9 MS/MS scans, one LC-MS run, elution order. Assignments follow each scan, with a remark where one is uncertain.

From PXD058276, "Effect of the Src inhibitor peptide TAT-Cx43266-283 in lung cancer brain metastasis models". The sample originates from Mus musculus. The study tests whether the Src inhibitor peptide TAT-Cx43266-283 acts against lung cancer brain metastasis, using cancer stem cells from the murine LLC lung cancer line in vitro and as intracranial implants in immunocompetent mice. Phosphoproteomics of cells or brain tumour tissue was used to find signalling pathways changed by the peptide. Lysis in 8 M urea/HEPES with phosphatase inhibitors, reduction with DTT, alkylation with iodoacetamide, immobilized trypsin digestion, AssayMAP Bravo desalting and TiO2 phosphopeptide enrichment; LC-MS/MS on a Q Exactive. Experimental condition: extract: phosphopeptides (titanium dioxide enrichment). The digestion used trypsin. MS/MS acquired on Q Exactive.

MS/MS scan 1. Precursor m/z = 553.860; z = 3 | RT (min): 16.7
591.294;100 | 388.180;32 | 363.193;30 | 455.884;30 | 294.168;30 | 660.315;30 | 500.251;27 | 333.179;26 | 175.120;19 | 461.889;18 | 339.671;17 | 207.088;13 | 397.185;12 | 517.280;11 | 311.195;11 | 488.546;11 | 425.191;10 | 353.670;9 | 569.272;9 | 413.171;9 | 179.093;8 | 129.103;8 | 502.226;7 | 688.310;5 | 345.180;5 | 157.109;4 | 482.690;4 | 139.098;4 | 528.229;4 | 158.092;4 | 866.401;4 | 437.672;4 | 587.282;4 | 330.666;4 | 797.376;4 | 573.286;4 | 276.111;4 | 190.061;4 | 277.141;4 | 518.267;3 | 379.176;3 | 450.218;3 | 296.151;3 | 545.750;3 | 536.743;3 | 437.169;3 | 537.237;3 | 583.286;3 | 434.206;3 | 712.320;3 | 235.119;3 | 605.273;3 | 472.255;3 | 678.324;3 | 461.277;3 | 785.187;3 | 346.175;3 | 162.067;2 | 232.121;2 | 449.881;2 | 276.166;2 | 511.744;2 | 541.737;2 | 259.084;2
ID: no reliable match

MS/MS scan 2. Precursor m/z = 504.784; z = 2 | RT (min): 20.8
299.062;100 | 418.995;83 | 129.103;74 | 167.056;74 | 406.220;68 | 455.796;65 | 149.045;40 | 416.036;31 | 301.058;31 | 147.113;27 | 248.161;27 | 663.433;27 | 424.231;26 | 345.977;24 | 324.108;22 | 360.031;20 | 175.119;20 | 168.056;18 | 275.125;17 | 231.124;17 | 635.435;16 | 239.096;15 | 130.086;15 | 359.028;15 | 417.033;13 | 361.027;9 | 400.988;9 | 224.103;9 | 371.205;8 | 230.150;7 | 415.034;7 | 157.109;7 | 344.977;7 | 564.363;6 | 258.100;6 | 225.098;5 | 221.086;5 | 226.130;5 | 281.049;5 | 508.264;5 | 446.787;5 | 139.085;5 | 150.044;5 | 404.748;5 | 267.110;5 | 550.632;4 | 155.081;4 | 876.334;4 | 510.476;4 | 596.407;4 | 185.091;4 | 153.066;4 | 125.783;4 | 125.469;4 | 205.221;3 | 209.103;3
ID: unknown

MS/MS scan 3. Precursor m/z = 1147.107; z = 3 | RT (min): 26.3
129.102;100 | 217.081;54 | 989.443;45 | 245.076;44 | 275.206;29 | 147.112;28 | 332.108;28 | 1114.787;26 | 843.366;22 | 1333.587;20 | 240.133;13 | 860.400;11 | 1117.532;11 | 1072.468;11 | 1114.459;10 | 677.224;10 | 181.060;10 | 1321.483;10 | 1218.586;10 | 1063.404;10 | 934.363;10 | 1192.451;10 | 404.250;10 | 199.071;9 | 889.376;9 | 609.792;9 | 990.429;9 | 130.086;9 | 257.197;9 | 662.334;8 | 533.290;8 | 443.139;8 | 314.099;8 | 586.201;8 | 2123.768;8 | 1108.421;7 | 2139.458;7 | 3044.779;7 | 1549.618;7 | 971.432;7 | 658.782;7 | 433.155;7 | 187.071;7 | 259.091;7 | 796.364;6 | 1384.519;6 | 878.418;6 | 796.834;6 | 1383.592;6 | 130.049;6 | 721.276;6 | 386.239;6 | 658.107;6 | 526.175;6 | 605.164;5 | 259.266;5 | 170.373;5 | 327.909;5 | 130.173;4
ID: not identified

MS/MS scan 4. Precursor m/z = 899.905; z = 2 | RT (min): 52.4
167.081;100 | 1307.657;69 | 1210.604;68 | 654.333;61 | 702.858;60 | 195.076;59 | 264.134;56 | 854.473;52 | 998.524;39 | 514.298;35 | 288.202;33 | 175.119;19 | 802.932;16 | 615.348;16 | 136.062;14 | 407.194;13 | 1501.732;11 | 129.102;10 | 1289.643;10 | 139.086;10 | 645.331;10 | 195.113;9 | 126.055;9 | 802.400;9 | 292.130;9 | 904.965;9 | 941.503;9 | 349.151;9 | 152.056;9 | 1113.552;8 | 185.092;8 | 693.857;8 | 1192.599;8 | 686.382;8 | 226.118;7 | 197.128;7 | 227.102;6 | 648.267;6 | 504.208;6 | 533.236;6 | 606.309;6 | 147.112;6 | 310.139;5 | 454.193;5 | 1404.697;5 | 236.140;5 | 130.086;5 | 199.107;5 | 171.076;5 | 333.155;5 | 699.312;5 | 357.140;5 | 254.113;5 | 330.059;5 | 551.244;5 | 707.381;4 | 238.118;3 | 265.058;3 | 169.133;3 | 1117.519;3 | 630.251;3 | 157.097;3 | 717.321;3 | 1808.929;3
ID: no reliable match

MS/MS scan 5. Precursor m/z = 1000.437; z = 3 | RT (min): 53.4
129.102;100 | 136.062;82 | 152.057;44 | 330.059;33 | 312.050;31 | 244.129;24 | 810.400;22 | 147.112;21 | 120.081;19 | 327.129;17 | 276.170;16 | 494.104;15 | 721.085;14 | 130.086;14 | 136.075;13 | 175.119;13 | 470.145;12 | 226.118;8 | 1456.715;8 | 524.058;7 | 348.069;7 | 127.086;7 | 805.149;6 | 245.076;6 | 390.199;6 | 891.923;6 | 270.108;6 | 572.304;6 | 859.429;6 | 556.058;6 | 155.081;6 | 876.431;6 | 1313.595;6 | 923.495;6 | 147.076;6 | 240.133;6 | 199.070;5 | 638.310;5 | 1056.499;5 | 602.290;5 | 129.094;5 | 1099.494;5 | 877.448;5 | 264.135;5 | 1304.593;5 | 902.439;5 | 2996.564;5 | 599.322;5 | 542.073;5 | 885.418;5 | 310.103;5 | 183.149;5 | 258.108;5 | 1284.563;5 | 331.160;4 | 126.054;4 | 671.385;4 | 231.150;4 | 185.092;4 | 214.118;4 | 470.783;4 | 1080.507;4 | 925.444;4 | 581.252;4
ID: unknown

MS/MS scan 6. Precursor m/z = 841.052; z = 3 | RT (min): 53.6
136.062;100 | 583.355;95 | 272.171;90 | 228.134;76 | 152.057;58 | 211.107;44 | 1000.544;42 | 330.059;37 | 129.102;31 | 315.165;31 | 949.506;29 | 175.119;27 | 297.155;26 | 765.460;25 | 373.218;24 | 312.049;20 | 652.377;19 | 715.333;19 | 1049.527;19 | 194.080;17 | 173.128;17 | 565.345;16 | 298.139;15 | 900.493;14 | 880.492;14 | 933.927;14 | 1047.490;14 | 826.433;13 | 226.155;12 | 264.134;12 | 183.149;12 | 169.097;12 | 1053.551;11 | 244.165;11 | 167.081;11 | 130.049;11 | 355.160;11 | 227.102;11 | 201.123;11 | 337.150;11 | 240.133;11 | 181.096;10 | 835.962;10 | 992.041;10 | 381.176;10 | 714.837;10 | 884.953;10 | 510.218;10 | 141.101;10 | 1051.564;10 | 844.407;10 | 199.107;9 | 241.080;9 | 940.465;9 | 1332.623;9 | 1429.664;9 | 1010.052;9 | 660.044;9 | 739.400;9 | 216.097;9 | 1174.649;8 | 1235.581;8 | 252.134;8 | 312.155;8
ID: unidentified

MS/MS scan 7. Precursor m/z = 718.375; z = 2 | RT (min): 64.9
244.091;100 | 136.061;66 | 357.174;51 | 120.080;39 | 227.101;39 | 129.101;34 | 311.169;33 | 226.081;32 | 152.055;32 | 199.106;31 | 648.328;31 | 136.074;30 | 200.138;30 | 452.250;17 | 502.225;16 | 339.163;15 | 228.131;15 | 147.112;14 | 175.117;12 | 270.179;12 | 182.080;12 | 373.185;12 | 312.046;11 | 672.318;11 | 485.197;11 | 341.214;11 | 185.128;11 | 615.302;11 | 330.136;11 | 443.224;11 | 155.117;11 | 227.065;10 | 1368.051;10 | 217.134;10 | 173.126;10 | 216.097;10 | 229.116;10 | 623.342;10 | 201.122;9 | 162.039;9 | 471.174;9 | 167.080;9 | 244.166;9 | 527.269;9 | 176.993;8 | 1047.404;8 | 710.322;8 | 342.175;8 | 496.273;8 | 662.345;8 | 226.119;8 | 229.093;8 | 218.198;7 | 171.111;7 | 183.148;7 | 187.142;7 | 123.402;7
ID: unknown

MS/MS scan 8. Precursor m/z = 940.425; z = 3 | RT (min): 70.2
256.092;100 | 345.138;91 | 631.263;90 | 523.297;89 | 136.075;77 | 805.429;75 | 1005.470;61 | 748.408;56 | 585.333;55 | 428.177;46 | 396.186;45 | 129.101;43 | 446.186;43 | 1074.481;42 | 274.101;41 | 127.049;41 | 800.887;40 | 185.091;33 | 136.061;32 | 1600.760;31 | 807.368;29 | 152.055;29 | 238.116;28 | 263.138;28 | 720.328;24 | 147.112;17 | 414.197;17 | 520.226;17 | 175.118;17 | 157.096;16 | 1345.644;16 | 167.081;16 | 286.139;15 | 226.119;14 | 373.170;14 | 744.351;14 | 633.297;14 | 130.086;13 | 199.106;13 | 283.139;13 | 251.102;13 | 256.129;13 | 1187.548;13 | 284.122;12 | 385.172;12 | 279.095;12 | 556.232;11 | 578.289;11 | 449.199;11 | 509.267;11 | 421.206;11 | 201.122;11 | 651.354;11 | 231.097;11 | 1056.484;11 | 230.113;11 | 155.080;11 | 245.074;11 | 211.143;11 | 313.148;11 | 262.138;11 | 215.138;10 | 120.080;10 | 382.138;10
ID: no peptide assigned

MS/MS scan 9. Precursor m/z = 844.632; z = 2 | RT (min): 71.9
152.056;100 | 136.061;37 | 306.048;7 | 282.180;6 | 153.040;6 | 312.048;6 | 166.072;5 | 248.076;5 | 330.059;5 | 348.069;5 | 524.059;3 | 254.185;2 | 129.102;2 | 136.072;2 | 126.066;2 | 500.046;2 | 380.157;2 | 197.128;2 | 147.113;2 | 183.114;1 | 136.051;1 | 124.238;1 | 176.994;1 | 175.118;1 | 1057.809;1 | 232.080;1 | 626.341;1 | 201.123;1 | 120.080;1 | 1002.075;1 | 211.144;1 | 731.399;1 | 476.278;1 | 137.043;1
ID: no peptide assigned